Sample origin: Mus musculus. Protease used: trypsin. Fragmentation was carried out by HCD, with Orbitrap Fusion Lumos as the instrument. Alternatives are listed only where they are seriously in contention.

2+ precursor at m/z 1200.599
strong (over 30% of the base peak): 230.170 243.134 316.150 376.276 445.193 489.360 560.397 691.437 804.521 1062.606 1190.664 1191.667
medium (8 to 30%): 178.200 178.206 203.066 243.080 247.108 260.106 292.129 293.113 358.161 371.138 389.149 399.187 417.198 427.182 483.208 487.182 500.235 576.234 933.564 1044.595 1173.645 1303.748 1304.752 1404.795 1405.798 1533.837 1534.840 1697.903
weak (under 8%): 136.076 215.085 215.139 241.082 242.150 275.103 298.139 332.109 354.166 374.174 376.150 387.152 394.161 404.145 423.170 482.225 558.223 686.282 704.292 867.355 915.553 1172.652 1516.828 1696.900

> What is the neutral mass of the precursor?
Subtract 1.00728 from the m/z and multiply the result by 2: 2399.183 Da.

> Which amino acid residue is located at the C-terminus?
K = lysine.

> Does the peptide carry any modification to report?
Yes. The peptide carries the following: a TMT 6/10/11-plex tag on K18.

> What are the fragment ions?
376.276  y1
489.360  y2
560.397  y3
691.437  y4
804.521  y5
933.564  y6
1062.606  y7
1190.664  y8
1303.748  y9
1404.795  y10
1533.837  y11
1696.900  y12
203.066  b2
316.150  b3
445.193  b4
576.234  b5
704.292  b6
867.355  b7
915.553  y6-18
1044.595  y7-18
1172.652  y8-18
1173.645  y8-17
298.139  b3-18
427.182  b4-18
558.223  b5-18
686.282  b6-18
417.198  a4
215.139  int(TL)
242.150  int(LQ)
243.134  int(LE)
260.106  int(MQ)
275.103  int(YE-18)
292.129  int(QY)
293.113  int(YE)
358.161  int(DLE)
371.138  int(EMQ-18)
374.174  int(LEM)
376.150  int(YET-18)
387.152  int(QEE)
389.149  int(EMQ)
394.161  int(YET)
423.170  int(MQY)
500.235  int(LQEE)
136.076  immonium Y
230.170  tag ion
1191.667  y8 isotope
1304.752  y9 isotope
1405.798  y10 isotope
1534.840  y11 isotope

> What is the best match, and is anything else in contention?
* SDLEMQYETLQEELMALK(+229.16) (99%)

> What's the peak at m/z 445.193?
m/z 445.193 is identified as b4, representing the first 4 residues (SDLE), charge 1+.